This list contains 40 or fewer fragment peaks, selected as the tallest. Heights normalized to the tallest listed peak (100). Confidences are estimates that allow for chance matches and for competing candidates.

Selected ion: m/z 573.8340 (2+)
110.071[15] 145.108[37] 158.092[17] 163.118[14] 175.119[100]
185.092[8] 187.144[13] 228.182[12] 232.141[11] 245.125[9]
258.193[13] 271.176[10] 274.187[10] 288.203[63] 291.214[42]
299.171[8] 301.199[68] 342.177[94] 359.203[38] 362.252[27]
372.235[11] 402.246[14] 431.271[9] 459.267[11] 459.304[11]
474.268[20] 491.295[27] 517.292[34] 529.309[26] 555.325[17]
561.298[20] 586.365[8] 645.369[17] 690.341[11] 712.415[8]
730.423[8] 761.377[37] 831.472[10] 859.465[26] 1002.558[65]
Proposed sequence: LK(itraq4)AEGSEIR
Confidence: 99%
Monoisotopic mass: 1145.6526 Da
Precursor mass error: +0.7 ppm
Explained intensity: 39%
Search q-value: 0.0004
Organism: Mus musculus
Measured neutral mass: 1145.653 Da
Ions assigned: {"whole tag": 145.108, "y_1-NH3": 158.092, "y_1": 175.119, "y_2-NH3": 271.176, "y_2": 288.203, "y_8++": 517.292, "y_5": 561.298, "b_4": 586.365, "y_6": 690.341, "b_6-H2O": 712.415, "b_6": 730.423, "y_7": 761.377, "a_7": 831.472, "b_7": 859.465}

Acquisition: Sample: Mus musculus. Experimental condition: material: sperm; itraq mix: Cmtm4 knockout and wild type. The proteins underwent trypsin digestion. Which instrument? Q Exactive.